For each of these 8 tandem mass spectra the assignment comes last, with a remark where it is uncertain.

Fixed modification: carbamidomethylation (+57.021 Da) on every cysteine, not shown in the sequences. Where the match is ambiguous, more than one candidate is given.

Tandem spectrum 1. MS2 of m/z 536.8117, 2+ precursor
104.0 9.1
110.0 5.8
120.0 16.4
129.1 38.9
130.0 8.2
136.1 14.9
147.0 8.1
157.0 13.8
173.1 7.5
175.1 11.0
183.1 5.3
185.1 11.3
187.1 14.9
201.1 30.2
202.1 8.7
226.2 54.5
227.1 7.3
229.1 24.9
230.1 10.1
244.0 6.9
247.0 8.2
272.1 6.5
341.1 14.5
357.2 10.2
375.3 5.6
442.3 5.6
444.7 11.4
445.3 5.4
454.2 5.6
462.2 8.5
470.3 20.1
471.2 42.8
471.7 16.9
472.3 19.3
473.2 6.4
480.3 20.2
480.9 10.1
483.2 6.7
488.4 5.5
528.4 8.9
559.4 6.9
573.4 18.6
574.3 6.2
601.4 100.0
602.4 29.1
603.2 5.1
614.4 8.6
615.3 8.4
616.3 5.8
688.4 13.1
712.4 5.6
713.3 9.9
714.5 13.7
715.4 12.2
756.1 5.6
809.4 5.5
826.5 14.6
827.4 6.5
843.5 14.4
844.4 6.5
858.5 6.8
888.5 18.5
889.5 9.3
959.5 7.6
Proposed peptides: unidentified

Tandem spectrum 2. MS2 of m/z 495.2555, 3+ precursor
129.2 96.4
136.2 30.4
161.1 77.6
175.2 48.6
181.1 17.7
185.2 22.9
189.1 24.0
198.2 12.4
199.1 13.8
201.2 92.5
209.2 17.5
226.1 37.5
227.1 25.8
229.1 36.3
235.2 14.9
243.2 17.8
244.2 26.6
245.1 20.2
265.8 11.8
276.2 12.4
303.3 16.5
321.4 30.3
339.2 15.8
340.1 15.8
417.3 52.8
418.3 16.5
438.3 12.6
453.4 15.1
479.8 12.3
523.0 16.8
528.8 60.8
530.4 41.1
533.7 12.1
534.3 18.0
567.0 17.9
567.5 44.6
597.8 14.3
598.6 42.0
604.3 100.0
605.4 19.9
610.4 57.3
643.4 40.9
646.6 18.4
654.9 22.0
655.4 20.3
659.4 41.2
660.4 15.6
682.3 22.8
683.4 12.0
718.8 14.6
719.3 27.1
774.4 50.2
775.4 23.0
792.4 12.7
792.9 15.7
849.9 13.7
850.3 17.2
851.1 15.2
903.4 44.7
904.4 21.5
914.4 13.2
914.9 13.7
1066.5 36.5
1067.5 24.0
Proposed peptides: not identified

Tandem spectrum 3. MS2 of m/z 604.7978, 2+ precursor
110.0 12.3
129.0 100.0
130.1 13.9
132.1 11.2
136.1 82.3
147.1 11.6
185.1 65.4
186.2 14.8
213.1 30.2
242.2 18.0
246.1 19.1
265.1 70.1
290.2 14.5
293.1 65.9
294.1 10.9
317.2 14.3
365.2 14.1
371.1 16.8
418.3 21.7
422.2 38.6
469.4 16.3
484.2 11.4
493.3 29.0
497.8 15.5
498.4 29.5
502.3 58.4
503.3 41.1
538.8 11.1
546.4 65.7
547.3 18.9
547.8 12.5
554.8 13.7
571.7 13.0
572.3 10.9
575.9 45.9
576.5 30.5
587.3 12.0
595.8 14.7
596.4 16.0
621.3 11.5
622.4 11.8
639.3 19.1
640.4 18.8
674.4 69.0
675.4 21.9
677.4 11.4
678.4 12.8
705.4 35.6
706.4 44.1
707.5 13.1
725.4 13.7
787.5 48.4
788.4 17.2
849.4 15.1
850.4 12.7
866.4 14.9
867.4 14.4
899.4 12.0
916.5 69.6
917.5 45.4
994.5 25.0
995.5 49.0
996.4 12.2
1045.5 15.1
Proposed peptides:
1. YEELQQTAGR[Methyl]: probable, 85%
Residues whose order the peaks leave open: G9-R10
Peak assignments:
- y2, 246.1
- y3, 317.2
- y4, 418.3
- y5, 546.4
- y6, 674.4
- y7, 787.5
- y8, 916.5
- y9, 1045.5
- b2, 293.1
- b3, 422.2
- a2, 265.1
- precursor-H2O²⁺, 595.8
- y5 isotope, 547.3
- y6 isotope, 675.4
- y7 isotope, 788.4
- y8 isotope, 917.5

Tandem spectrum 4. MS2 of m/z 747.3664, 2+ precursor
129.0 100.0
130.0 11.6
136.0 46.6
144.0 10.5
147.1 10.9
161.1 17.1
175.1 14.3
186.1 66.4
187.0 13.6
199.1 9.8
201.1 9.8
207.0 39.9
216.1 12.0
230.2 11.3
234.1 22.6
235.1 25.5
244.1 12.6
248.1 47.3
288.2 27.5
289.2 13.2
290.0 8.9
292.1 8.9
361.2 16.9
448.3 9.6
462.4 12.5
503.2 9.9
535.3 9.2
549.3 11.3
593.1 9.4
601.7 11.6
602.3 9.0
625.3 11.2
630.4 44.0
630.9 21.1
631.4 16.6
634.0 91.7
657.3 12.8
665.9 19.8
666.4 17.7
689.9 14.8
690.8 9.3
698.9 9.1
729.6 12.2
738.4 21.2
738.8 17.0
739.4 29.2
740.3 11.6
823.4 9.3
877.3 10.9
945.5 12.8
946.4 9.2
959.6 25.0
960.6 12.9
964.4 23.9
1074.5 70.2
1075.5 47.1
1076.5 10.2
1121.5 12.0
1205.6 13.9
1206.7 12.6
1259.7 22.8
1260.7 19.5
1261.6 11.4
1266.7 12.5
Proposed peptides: unknown

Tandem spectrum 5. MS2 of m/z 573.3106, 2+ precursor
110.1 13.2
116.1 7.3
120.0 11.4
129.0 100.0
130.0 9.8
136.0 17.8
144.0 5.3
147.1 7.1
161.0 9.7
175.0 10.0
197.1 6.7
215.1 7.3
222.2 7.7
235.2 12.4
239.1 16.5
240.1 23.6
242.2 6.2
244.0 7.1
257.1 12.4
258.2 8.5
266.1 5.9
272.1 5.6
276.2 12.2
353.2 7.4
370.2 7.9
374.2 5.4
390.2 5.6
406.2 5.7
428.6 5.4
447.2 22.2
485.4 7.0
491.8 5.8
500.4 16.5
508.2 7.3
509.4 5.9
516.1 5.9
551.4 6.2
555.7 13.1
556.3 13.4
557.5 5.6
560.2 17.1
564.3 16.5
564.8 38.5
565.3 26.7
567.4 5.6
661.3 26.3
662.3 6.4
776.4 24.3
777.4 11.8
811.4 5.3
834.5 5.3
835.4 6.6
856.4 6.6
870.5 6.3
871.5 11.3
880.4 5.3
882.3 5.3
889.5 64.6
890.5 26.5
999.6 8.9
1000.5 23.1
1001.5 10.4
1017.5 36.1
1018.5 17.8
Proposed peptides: unidentified

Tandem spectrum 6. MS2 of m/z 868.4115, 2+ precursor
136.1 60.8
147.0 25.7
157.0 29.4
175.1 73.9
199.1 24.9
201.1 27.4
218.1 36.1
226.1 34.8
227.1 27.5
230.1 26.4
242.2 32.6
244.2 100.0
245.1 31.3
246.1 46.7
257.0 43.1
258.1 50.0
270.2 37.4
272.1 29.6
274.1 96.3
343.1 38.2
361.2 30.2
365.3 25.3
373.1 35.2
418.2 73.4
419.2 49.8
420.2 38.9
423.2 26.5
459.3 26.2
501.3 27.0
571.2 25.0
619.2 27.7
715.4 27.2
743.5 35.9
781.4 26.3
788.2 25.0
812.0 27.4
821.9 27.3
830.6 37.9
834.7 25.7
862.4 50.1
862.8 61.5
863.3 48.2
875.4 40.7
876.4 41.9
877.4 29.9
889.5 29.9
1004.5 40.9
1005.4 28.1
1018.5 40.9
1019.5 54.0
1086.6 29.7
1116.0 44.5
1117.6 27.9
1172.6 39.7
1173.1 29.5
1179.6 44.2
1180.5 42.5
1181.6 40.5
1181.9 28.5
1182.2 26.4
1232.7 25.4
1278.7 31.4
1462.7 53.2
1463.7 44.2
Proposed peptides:
1. ICSE[Methyl]DIECSGLTIPK: probable, 85%
Residues whose order the peaks leave open: S9-G10, T12-I13
Peak assignments:
- y1, 147.0
- y2, 244.2
- y5, 571.2
- y7, 715.4
- y8, 875.4
- y9, 1004.5
- y10, 1117.6
- y11, 1232.7
- y13, 1462.7
- y14²⁺, 812.0
- b2, 274.1
- b3, 361.2
- b5, 619.2
- b11, 1278.7
- y2-H2O, 226.1
- b3-H2O, 343.1
- a2, 246.1
- y9 isotope, 1005.4
- y13 isotope, 1463.7

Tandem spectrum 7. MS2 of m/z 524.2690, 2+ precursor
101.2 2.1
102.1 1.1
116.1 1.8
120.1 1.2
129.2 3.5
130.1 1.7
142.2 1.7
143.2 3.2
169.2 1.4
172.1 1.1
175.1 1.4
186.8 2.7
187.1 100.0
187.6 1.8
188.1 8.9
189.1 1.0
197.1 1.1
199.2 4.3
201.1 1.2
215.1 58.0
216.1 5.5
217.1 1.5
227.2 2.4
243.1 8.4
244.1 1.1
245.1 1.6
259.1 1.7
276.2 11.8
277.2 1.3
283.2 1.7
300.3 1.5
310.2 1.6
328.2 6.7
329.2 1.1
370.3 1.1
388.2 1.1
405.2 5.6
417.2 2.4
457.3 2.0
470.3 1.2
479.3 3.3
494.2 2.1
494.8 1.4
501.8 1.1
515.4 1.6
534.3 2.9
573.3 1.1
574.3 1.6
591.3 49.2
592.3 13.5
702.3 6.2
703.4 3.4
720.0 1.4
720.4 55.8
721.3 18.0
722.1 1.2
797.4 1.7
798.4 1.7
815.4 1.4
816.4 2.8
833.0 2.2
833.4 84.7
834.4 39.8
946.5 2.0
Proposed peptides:
1. TLLEGEESR[Methyl]: likely, 65%
2. TLLEGEE[Methyl]SR: unlikely, 20%
Peak assignments (first sequence):
- y2, 276.2
- y3, 405.2
- y4, 534.3
- y5, 591.3
- y6, 720.4
- y7, 833.4
- y7²⁺, 417.2
- y8, 946.5
- b2, 215.1
- b3, 328.2
- b4, 457.3
- y6-H2O, 702.3
- y7-NH3, 816.4
- a2, 187.1
- y5 isotope, 592.3
- y6 isotope, 721.3
- y7 isotope, 834.4

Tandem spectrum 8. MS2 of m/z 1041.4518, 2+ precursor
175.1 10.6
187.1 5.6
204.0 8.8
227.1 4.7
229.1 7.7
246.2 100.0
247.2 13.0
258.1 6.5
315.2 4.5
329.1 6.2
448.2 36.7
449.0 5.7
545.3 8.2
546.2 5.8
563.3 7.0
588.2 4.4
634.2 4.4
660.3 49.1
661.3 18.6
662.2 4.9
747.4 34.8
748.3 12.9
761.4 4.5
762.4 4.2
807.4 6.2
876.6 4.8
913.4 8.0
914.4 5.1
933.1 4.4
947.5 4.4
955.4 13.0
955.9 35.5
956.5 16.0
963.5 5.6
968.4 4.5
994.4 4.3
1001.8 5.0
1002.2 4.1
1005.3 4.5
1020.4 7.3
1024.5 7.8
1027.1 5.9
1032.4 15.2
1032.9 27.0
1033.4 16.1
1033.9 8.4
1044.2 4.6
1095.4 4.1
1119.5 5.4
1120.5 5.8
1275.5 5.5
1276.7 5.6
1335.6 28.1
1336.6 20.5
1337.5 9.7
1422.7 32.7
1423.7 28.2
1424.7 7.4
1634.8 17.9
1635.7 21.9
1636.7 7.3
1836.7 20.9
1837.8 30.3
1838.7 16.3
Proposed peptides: none found

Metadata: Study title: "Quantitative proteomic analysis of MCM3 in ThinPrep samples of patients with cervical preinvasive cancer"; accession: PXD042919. The sample material stems from Homo sapiens. Proteolysis: trypsin. MS2 resolution: low (0.5 m/z tolerance).